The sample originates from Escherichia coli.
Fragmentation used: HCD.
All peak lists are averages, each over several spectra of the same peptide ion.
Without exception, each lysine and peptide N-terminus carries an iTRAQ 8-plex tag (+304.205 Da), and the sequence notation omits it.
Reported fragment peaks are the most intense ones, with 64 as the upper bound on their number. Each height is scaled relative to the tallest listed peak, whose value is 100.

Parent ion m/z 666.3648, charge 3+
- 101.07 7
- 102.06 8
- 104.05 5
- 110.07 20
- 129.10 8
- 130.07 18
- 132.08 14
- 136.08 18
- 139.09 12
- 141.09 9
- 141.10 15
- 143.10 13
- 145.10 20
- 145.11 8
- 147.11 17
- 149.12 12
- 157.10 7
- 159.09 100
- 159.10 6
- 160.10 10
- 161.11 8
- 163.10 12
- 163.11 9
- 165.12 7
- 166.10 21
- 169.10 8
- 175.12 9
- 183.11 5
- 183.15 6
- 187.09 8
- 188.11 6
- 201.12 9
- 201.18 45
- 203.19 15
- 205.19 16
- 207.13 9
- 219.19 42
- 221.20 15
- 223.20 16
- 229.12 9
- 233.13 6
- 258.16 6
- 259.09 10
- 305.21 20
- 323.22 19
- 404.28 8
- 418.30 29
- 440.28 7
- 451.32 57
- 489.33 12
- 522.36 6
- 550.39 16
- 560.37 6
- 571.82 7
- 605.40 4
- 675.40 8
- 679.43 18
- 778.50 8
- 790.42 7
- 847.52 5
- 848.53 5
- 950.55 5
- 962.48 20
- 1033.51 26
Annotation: 451.32: y1 +K, 550.39: y2 +V, 679.43: y3 +E, 778.50: y4 +V, 418.30: b1 +I, 489.33: b2 +A, 560.37: b3 +A, 675.40: b4 +D, 790.42: b5 +N(+0.98), 962.48: b7 +GD, 1033.51: b8 +A, 102.06: Imm-E, 159.09: Imm-W, 305.21: intact tag, 160.10: Imm-W 13C
Peptide call: IAADN(+0.98)GDAWVEVK, 99%
Elemental formula: C75[13C]14H141N21[15N]2O28 | Monoisotopic mass: 1996.0727 Da | Bonds covered: 11 of 12